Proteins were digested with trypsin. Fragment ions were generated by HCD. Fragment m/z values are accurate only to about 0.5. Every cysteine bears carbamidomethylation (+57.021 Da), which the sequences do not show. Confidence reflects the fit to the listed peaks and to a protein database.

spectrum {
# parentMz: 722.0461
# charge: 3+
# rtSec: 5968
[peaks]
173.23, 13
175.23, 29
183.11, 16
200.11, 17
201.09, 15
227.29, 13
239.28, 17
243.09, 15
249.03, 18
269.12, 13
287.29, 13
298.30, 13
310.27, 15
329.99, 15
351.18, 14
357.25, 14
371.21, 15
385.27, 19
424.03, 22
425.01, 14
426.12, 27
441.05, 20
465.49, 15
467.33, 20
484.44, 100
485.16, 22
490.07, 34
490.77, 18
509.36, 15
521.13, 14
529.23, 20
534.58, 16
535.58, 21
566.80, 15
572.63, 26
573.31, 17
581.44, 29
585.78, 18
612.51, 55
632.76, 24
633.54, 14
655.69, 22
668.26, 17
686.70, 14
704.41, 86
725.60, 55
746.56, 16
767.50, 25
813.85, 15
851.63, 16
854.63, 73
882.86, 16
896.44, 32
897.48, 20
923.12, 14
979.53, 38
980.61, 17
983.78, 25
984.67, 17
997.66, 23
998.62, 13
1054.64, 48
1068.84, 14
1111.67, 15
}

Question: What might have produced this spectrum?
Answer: LSNHDTVETLAEELQPVLR 0.99

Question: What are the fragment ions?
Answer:
y_4 484.44
y_7 854.63
y_6 725.60
y_5 612.51
y_9 1054.64
b_9-H2O 979.53
b_8 896.44
y_1 175.23
y_8 983.78
b_7 767.50
b_9 997.66
b_8 isotope 897.48
y_8 isotope 984.67
b_9-H2O isotope 980.61
b_9 isotope 998.62
a_2 173.23
a_3 287.29
b_3-NH3 298.30